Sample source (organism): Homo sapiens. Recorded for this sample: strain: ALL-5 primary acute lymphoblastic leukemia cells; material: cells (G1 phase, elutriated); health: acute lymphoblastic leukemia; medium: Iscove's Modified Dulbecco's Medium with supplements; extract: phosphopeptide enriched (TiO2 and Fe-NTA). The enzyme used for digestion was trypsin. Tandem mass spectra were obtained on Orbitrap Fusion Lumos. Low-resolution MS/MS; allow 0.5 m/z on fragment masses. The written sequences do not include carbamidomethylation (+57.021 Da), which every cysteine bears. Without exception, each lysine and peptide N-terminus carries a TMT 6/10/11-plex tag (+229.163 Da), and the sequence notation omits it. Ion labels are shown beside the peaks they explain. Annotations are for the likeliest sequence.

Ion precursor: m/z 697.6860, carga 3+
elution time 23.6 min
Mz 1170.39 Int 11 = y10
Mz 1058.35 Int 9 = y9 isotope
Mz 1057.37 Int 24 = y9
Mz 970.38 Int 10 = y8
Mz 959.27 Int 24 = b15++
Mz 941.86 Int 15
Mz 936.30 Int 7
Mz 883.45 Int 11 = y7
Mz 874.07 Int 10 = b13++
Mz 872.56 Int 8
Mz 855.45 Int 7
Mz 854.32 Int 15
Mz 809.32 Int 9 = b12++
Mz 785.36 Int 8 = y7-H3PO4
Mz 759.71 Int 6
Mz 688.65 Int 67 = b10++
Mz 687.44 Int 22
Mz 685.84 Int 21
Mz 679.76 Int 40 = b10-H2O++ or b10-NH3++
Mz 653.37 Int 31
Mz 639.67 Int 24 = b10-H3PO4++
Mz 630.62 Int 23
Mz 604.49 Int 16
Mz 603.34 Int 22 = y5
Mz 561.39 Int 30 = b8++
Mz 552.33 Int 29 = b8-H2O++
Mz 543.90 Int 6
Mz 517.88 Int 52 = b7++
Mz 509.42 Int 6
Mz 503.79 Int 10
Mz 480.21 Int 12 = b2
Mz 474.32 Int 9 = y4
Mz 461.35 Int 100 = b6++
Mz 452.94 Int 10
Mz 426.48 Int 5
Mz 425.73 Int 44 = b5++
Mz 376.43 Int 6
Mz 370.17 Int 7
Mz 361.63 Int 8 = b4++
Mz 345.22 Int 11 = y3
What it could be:
1. LHNQQALSSS[+79.9663]IEEGLR (fairly confident)
2. LHNQQALSS[+79.9663]SIEEGLR (doubtful)
The fragments leave the site open.
Calculated mass: 2090.0360 Da
Error: +0.1 ppm
Intensity explained: 72%
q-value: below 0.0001
Species: Homo sapiens
Precursor neutral mass: 2090.036 Da
Residues the ladder does not order: L1-H2, N3-Q4, G14-L15